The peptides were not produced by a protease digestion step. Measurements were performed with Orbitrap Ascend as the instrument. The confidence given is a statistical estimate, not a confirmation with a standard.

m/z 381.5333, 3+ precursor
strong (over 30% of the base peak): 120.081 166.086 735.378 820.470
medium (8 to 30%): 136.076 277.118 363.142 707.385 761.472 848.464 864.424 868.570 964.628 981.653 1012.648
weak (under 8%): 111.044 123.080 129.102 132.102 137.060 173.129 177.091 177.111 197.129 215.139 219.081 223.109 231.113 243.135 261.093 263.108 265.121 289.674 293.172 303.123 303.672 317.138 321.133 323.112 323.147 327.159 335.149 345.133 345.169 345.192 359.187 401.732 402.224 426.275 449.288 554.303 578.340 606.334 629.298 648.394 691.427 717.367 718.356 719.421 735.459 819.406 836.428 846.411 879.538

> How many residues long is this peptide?
Length: 9 residues.

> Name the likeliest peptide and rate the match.
KRASYELEF
Confidence: almost certain, 98%
Lower-ranked matches: none found

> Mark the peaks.
mz,ion
120.081,immonium F
136.076,immonium Y
166.086,y1
215.139,int. EL-28
243.135,int. EL
277.118,y2-18
303.672,b5^2
359.187,b6-18^2
578.340,a5
606.334,b5
707.385,a6
717.367,b6-18
718.356,b6-17
735.378,b6
820.470,a7
848.464,b7

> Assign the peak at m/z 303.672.
m/z 303.672 is identified as b5^2, representing the first 5 residues (KRASY), charge 2+.

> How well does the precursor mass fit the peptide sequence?
With a calculated m/z of 381.5329, the error comes to +1.1 ppm.

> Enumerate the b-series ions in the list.
b5, b6 and b7.

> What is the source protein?
GEM-interacting protein (GMIP, Q9P107), residues 117 to 125.